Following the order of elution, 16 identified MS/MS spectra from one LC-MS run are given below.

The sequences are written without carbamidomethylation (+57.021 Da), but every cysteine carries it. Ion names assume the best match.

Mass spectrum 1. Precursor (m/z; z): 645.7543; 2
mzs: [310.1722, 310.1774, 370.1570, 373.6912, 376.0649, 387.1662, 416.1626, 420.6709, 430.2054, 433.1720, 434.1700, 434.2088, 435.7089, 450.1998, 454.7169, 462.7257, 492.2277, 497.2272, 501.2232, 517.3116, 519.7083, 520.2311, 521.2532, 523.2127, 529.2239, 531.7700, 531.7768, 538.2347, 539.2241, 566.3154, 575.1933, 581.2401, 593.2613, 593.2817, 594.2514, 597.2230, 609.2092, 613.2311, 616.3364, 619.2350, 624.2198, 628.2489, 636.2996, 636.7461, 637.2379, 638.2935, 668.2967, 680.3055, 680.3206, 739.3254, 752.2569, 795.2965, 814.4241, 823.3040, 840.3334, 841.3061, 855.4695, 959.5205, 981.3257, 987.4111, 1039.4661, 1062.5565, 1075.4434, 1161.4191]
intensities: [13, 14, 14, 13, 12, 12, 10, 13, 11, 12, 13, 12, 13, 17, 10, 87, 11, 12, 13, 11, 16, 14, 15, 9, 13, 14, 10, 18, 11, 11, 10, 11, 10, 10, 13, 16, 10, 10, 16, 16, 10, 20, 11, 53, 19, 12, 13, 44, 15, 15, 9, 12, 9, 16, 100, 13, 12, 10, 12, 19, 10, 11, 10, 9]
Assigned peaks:
- 492.2277: y4
- 593.2613: y5
- 680.3055: y6
- 840.3334: y7
- 420.6709: y7^2
- 987.4111: y8
- 581.2401: y10^2
- 823.3040: y7-NH3
- 433.1720: b4-H2O
- 636.7461: parent-H2O^2
- 637.2379: parent-NH3^2
Assignment: ESSFCSTCGQK
Chance of being right: 99%
Backbone bonds with an ion: 6 of 10 | Organism: Candidatus Lokiarchaeum

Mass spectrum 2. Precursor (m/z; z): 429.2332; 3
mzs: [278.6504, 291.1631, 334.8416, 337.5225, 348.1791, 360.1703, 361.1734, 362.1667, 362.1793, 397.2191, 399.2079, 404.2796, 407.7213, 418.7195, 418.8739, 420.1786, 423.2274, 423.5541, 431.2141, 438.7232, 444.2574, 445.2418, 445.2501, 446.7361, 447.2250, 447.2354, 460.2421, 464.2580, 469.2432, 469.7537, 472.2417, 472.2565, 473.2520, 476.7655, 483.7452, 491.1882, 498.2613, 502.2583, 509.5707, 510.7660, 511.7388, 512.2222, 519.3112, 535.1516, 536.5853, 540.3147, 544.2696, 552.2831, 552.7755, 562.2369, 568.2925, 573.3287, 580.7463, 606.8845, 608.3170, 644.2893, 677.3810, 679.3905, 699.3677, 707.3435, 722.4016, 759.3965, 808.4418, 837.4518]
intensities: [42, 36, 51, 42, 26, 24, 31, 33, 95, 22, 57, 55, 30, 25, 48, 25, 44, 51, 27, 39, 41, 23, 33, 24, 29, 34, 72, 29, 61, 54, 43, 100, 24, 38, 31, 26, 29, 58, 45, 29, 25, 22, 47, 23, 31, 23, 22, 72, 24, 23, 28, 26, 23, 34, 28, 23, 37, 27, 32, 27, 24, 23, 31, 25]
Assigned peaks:
- 677.3810: y6
- 407.7213: y7^2
- 464.2580: y8^2
- 472.2565: b4
- 362.1793: b6^2
- 418.7195: b7^2
- 469.2432: b8^2
- 399.2079: y7-NH3^2
- 460.2421: b8-H2O^2
- 510.7660: b9-H2O^2
- 423.2274: parent-H2O^3
- 423.5541: parent-NH3^3
Assignment: RDSLHNLTTTK
Chance of being right: 99%
Backbone bonds with an ion: 6 of 10 | Organism: Candidatus Lokiarchaeum

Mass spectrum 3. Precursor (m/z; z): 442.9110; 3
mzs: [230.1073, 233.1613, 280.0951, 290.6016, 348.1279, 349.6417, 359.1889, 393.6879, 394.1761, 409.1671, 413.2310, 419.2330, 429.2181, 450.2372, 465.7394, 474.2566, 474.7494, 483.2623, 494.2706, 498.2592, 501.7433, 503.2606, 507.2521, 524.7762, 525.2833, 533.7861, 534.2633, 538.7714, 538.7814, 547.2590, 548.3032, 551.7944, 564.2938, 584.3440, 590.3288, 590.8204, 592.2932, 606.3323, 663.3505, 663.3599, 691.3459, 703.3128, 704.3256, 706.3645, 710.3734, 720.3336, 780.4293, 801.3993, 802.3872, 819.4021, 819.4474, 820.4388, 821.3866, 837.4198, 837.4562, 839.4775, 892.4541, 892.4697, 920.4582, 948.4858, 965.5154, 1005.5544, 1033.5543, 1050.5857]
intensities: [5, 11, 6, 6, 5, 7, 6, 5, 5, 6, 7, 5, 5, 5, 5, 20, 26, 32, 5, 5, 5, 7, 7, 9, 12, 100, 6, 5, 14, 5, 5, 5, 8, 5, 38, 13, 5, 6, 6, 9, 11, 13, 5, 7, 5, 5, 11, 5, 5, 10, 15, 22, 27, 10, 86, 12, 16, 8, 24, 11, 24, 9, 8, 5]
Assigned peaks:
- 780.4293: y6
- 837.4562: y7
- 419.2330: y7^2
- 965.5154: y8
- 483.2623: y8^2
- 533.7861: y9^2
- 590.3288: y10^2
- 819.4474: y7-H2O
- 820.4388: y7-NH3
- 948.4858: y8-NH3
- 474.2566: y8-H2O^2
- 474.7494: y8-NH3^2
- 524.7762: y9-H2O^2
Assignment: FLTQGYRQSVK
Chance of being right: 99%
Backbone bonds with an ion: 5 of 10 | Organism: Candidatus Lokiarchaeum

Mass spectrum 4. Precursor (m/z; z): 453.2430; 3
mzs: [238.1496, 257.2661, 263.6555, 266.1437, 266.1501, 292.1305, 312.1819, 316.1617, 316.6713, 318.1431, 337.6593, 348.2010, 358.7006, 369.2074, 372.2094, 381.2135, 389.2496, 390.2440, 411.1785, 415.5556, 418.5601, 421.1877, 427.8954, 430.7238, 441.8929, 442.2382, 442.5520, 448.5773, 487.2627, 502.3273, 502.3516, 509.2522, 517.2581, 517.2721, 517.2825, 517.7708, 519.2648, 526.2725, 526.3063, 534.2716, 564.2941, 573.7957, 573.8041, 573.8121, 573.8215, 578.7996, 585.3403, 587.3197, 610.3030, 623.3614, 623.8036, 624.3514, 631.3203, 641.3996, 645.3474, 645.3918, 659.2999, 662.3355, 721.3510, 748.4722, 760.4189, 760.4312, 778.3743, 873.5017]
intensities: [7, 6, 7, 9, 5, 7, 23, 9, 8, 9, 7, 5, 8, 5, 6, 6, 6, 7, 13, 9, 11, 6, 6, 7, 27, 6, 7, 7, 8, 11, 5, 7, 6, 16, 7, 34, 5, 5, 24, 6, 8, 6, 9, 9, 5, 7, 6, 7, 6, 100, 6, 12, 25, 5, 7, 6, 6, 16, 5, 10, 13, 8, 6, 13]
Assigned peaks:
- 389.2496: y3
- 526.3063: y4
- 263.6555: y4^2
- 623.3614: y5
- 312.1819: y5^2
- 760.4189: y6
- 873.5017: y7
- 517.2721: y8^2
- 573.8121: y9^2
- 348.2010: internal LHP
- 411.1785: internal CLH
Assignment: NPICLHPHITR
Chance of being right: 99%
Backbone bonds with an ion: 7 of 10 | Organism: Candidatus Lokiarchaeum

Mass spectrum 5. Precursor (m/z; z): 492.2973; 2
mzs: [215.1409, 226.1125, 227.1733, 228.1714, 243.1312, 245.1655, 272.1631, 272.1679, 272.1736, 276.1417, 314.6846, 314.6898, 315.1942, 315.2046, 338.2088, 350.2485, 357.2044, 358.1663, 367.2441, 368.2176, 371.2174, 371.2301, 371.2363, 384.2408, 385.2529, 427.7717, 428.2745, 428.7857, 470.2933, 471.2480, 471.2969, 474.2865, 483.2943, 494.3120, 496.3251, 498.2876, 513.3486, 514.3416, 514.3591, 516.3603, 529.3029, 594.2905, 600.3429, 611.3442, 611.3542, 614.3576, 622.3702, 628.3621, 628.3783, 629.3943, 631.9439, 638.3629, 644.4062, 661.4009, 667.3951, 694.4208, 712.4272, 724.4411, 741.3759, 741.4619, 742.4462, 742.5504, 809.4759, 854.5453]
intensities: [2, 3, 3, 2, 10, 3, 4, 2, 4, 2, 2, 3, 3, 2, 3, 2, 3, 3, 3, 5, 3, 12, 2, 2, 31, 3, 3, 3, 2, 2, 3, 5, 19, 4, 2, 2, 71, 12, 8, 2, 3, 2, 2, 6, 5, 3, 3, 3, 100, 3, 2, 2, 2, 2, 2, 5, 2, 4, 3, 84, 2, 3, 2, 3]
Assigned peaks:
- 272.1736: y2
- 385.2529: y3
- 513.3486: y4
- 628.3783: y5
- 314.6898: y5^2
- 741.4619: y6
- 371.2363: y6^2
- 854.5453: y7
- 427.7717: y7^2
- 243.1312: b2
- 471.2480: b4
- 712.4272: b6
- 809.4759: b7
- 367.2441: y3-H2O
- 496.3251: y4-NH3
- 611.3542: y5-NH3
- 724.4411: y6-NH3
- 338.2088: b3-H2O
- 694.4208: b6-H2O
- 215.1409: a2
- 483.2943: parent-H2O^2
- 227.1733: internal LI
- 470.2933: internal LIDK
Assignment: ELIDKLPR
Chance of being right: 99%
Backbone bonds with an ion: 7 of 7 | Organism: Candidatus Lokiarchaeum

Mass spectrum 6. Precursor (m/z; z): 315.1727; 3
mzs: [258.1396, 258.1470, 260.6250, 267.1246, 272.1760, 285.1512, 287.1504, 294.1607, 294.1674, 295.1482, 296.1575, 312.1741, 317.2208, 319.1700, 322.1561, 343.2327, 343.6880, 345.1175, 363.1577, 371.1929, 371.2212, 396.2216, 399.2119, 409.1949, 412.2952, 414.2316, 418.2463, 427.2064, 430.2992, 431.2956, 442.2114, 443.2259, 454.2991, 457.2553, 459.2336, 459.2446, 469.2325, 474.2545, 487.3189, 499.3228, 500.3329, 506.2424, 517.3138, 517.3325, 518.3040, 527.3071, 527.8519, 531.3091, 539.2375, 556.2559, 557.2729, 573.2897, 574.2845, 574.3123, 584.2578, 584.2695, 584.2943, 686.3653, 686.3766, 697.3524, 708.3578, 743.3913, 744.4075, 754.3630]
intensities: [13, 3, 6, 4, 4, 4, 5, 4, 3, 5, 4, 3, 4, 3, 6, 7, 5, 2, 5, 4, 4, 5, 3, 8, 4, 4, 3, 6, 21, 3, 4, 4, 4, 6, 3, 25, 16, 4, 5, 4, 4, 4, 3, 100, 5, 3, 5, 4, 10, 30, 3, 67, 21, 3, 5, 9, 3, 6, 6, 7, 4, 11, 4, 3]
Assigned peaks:
- 312.1741: y2
- 459.2446: y3
- 573.2897: y4
- 287.1504: y4^2
- 686.3766: y5
- 343.6880: y5^2
- 743.3913: y6
- 258.1470: b3
- 294.1674: y2-H2O
- 295.1482: y2-NH3
- 442.2114: y3-NH3
- 556.2559: y4-NH3
Assignment: SLGLNFHR
Chance of being right: 95%
Backbone bonds with an ion: 5 of 7 | Organism: Candidatus Lokiarchaeum

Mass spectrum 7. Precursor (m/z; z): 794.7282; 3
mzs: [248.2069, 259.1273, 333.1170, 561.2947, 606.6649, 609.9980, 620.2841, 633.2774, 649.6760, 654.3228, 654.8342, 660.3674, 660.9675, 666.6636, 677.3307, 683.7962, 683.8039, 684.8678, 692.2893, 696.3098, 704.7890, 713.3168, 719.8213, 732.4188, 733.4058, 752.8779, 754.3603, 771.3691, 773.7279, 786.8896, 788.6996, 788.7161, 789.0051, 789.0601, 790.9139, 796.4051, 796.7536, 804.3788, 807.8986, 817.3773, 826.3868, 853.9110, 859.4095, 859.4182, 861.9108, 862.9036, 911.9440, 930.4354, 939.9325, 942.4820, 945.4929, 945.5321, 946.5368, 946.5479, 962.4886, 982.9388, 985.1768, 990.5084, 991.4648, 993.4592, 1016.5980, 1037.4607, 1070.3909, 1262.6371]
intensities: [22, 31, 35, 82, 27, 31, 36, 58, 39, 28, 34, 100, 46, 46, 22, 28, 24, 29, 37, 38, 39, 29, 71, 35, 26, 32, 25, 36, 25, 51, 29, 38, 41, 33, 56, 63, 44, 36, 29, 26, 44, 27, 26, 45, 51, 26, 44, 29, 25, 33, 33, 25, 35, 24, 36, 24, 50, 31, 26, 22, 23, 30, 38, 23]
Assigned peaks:
- 561.2947: y6
- 660.3674: y7
- 945.5321: y10
- 752.8779: y15^2
- 683.8039: b12^2
- 826.3868: b15^2
- 861.9108: b16^2
- 993.4592: y20-H2O^2
- 817.3773: b15-H2O^2
- 788.7161: parent-H2O^3
- 789.0601: parent-NH3^3
Assignment: IHKGETPDPM(ox)DEATLAVSAAQGK
Chance of being right: 90%
Backbone bonds with an ion: 6 of 22 | Organism: Candidatus Lokiarchaeum

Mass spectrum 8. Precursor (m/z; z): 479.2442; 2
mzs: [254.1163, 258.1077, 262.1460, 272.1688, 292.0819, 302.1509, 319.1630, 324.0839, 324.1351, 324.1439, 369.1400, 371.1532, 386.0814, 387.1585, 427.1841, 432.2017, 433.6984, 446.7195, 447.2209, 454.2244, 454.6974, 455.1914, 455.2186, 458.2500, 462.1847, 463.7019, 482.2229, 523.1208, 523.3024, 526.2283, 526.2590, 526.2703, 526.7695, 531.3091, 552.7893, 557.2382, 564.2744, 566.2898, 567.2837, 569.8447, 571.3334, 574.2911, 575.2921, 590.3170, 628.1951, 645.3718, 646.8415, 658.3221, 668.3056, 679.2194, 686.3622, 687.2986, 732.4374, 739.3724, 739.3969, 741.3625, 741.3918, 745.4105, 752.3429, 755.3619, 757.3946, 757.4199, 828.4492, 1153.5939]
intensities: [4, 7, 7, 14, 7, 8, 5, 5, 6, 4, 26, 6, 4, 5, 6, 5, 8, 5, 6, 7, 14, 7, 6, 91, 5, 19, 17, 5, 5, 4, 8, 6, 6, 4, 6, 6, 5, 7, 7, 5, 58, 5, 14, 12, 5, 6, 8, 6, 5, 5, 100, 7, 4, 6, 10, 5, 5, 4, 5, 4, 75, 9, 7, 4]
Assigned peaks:
- 272.1688: y2
- 458.2500: y3
- 571.3334: y4
- 686.3622: y5
- 757.3946: y6
- 828.4492: y7
- 387.1585: b4
- 739.3969: y6-H2O
- 254.1163: b3-H2O
- 369.1400: b4-H2O
- 482.2229: b5-H2O
- 668.3056: b6-H2O
- 258.1077: internal AAD
Assignment: EAADLWPR
Chance of being right: 99%
Backbone bonds with an ion: 6 of 7 | Organism: Candidatus Lokiarchaeum

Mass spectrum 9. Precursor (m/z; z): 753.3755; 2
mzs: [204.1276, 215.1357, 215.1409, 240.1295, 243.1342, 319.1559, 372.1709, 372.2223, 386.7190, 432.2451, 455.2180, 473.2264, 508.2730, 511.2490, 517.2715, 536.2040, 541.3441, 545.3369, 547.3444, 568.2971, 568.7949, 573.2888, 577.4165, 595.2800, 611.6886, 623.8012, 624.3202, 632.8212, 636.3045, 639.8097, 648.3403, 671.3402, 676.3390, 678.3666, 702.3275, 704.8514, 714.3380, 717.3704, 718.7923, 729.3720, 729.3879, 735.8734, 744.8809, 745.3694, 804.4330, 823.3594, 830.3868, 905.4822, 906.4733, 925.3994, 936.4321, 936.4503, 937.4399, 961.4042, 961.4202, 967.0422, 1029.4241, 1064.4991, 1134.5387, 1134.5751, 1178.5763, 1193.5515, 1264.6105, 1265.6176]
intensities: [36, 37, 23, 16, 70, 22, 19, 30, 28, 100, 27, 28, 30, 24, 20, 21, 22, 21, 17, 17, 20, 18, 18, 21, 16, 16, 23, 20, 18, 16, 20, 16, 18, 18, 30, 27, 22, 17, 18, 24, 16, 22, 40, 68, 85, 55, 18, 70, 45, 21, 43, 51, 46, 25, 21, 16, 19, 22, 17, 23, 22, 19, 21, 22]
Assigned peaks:
- 319.1559: y3
- 432.2451: y4
- 545.3369: y5
- 804.4330: y7
- 905.4822: y8
- 517.2715: y9^2
- 1134.5751: y10
- 243.1342: b2
- 372.1709: b3
- 473.2264: b4
- 702.3275: b6
- 830.3868: b7
- 961.4202: b8
- 508.2730: y9-H2O^2
- 623.8012: y11-NH3^2
- 455.2180: b4-H2O
- 215.1409: a2
- 744.8809: parent-NH3^2
Assignment: IEETQTQMILDGK
Chance of being right: 99%
Backbone bonds with an ion: 9 of 12 | Organism: Candidatus Lokiarchaeum

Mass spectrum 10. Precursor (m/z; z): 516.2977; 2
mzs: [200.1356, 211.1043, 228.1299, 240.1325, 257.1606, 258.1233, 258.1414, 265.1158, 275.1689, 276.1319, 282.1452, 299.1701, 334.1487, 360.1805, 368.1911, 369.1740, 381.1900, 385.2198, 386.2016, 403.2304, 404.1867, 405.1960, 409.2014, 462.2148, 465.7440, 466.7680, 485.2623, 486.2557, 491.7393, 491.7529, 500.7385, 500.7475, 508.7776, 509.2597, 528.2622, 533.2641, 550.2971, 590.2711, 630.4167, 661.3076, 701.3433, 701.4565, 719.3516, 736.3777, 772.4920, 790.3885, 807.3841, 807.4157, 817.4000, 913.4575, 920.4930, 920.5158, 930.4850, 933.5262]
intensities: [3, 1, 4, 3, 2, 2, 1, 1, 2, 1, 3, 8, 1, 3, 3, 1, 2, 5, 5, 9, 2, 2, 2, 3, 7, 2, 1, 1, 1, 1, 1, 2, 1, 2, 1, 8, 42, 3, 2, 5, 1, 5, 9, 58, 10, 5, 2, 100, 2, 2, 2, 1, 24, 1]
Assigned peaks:
- 630.4167: y6
- 701.4565: y7
- 772.4920: y8
- 466.7680: y9^2
Assignment: VCAAISGILK
Chance of being right: 90%
Backbone bonds with an ion: 4 of 9 | Organism: Candidatus Lokiarchaeum

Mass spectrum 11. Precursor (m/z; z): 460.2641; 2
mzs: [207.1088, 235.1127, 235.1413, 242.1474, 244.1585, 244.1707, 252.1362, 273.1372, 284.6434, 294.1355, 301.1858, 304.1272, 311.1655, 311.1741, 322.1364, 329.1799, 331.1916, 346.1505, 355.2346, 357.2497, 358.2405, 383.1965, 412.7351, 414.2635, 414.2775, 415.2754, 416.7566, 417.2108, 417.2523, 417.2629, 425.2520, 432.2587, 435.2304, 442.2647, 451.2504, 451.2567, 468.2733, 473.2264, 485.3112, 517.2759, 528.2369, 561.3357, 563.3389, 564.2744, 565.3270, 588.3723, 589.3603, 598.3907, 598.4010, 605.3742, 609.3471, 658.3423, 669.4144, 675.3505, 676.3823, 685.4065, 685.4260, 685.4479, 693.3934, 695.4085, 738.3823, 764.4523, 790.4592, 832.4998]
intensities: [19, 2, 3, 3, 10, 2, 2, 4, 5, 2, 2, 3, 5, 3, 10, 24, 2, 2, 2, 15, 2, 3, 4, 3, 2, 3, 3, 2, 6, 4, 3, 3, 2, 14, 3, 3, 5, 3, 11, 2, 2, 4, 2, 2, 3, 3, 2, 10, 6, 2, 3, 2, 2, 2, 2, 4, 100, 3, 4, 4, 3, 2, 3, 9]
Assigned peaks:
- 357.2497: y3
- 485.3112: y4
- 598.3907: y5
- 685.4260: y6
- 832.4998: y7
- 416.7566: y7^2
- 322.1364: b3
- 435.2304: b4
- 468.2733: y4-NH3
- 304.1272: b3-H2O
- 417.2108: b4-H2O
- 207.1088: a2
- 451.2567: parent-H2O^2
- 355.2346: internal IQI
- 442.2647: internal SIQI
Assignment: SFSIQIPK
Chance of being right: 99%
Backbone bonds with an ion: 5 of 7 | Organism: Candidatus Lokiarchaeum

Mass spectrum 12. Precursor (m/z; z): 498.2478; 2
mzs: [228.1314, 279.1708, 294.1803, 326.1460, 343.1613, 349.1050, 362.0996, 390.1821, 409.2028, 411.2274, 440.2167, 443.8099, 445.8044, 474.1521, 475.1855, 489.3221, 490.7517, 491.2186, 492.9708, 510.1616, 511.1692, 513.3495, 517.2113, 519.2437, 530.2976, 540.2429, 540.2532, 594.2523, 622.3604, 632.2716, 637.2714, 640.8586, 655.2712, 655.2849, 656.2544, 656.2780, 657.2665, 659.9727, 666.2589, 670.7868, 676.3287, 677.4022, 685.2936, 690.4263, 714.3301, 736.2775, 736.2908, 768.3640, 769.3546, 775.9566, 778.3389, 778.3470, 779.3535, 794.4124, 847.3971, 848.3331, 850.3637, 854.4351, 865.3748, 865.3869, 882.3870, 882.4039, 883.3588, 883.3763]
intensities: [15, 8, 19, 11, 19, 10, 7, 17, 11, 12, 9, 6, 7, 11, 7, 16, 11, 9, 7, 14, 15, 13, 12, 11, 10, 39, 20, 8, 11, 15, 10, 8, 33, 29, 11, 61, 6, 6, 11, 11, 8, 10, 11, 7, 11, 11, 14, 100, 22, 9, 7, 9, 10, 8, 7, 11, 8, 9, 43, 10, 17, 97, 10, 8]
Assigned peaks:
- 294.1803: y2
- 409.2028: y3
- 540.2532: y4
- 655.2712: y5
- 768.3640: y6
- 882.4039: y7
- 228.1314: b2
- 637.2714: y5-H2O
- 865.3748: y7-NH3
- 685.2936: b6-NH3
- 343.1613: internal NID
- 362.0996: internal DMD
- 475.1855: internal IDMD
Assignment: INIDMDFK
Chance of being right: 99%
Backbone bonds with an ion: 6 of 7 | Organism: Candidatus Lokiarchaeum

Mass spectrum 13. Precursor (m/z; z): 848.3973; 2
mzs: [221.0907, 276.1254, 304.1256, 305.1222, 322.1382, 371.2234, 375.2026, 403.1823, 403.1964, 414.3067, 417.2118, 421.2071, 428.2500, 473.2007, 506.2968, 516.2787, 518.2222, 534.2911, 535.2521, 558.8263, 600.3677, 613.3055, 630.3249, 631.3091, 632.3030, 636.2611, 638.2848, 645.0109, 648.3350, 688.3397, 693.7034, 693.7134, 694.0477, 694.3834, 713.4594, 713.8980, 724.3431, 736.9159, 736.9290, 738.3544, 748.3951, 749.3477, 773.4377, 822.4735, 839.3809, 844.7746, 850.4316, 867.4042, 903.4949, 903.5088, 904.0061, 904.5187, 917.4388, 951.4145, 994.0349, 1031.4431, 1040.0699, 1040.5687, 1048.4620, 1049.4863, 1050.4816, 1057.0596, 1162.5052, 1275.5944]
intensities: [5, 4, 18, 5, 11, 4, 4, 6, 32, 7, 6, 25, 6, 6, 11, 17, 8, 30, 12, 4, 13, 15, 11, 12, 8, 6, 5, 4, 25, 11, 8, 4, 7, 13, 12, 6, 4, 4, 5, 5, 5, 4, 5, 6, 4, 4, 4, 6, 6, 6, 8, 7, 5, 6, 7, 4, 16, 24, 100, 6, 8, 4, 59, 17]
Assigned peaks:
- 636.2611: y5
- 749.3477: y6
- 951.4145: y8
- 1048.4620: y9
- 1162.5052: y10
- 1275.5944: y11
- 738.3544: y13^2
- 221.0907: b2
- 322.1382: b3
- 421.2071: b4
- 534.2911: b5
- 648.3350: b6
- 1031.4431: y9-NH3
- 304.1256: b3-H2O
- 403.1964: b4-H2O
- 516.2787: b5-H2O
- 630.3249: b6-H2O
- 631.3091: b6-NH3
- 506.2968: a5
- 839.3809: parent-H2O^2
- 428.2500: internal TVLN
Assignment: GYTVLNPSDLDDMQK
Chance of being right: 99%
Backbone bonds with an ion: 8 of 14 | Organism: Candidatus Lokiarchaeum

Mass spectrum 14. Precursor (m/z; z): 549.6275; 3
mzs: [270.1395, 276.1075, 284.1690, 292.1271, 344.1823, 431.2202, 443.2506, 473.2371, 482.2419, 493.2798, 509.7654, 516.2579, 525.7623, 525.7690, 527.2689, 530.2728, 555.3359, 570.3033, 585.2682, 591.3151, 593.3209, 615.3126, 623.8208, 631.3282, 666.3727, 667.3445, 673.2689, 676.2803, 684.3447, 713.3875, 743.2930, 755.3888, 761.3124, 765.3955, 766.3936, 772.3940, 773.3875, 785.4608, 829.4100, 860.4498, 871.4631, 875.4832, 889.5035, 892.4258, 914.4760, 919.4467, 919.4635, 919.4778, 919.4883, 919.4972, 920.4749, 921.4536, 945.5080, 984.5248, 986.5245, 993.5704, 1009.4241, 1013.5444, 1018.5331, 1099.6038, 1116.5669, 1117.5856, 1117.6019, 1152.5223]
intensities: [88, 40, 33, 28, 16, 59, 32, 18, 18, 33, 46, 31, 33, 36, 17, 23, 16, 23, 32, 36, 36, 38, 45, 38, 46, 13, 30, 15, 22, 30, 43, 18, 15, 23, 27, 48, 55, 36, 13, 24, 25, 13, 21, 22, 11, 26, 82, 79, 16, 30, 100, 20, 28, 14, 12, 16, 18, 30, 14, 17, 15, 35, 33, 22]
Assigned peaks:
- 772.3940: y8
- 919.4635: y9
- 1018.5331: y10
- 509.7654: y10^2
- 1117.6019: y11
- 623.8208: y12^2
- 530.2728: b5
- 875.4832: b8
- 667.3445: y7-H2O
- 1099.6038: y11-H2O
- 615.3126: y12-NH3^2
- 765.3955: y15-H2O^2
- 270.1395: b3-H2O
- 344.1823: internal TLE
- 443.2506: internal TLEV
Assignment: VSTLEVVFSSLHSGGK
Chance of being right: 90%
Backbone bonds with an ion: 5 of 15 | Organism: Candidatus Lokiarchaeum

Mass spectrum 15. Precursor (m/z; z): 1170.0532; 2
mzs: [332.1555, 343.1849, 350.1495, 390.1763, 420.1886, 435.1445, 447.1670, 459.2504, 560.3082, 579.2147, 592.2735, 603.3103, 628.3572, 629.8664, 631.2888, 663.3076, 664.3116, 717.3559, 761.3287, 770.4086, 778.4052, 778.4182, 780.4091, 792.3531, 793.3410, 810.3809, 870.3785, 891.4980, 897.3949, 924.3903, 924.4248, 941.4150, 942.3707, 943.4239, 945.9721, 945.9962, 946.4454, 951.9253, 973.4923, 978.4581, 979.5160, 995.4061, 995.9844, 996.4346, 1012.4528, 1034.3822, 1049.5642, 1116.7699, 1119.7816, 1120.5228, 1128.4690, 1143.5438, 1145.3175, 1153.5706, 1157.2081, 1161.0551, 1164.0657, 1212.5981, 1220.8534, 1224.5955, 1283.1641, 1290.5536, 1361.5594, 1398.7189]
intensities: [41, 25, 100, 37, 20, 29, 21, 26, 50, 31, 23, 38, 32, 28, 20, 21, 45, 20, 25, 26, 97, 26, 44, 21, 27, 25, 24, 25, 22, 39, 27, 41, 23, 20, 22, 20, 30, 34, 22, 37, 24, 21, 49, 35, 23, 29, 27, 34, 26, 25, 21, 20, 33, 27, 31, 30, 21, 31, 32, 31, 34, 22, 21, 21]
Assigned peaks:
- 459.2504: y4
- 560.3082: y5
- 778.4052: y7
- 891.4980: y8
- 1049.5642: y10
- 350.1495: b2
- 664.3116: b5
- 941.4150: b8
- 1012.4528: b9
- 1290.5536: b11
- 1361.5594: b12
- 761.3287: b7-NH3
- 924.3903: b8-NH3
- 995.4061: b9-NH3
- 1161.0551: parent-H2O^2
Assignment: YWVTNGGYADYASIFATTNPK
Chance of being right: 99%
Backbone bonds with an ion: 10 of 20 | Organism: Candidatus Lokiarchaeum

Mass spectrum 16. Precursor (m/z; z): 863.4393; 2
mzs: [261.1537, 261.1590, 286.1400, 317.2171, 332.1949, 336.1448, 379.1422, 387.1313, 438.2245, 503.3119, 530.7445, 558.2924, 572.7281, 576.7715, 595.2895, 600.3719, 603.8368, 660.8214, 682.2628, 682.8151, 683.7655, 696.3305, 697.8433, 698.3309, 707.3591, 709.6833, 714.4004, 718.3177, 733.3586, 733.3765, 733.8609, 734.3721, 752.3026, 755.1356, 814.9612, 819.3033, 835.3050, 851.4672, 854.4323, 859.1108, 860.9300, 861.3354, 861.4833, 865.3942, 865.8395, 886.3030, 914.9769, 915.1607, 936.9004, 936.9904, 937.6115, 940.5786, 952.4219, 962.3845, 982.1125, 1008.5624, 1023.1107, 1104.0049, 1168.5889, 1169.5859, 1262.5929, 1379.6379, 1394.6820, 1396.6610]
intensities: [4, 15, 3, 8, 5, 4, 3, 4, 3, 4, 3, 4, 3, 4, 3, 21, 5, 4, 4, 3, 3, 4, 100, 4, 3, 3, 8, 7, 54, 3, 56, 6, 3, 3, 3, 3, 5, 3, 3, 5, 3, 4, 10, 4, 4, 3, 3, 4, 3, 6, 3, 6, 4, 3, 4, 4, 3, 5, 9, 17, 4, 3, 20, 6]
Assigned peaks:
- 317.2171: y3
- 503.3119: y5
- 600.3719: y6
- 714.4004: y7
- 861.4833: y8
- 1008.5624: y9
- 1168.5889: y10
- 1394.6820: y12
- 697.8433: y12^2
- 733.3586: y13^2
- 261.1590: b2
- 332.1949: b3
- 558.2924: b5
- 718.3177: b6
- 865.3942: b7
- 854.4323: parent-H2O^2
- 387.1313: internal PEC
- 733.8609: y13^2 13C
Assignment: FLAPECFFNPSVIGK
Chance of being right: 99%
Backbone bonds with an ion: 9 of 14 | Organism: Candidatus Lokiarchaeum

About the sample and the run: Derived from Candidatus Lokiarchaeum ossiferum. Mild formaldehyde crosslinking, detergent lysis, anti-Lokiactin or IgG magnetic-bead IP; on-bead LysC/trypsin digestion, C18 StageTips; nanoLC (Aurora C18, 60 min gradient) on timsTOF HT in DDA-PASEF mode; FragPipe label-free quantification. Recorded for this sample: material: formaldehyde-crosslinked cell lysate; treatment: anti-Lokiactin antibody pull-down; extract: immunoprecipitation, on-bead digest. Digestion enzyme: trypsin. The measurements were made on timsTOF HT.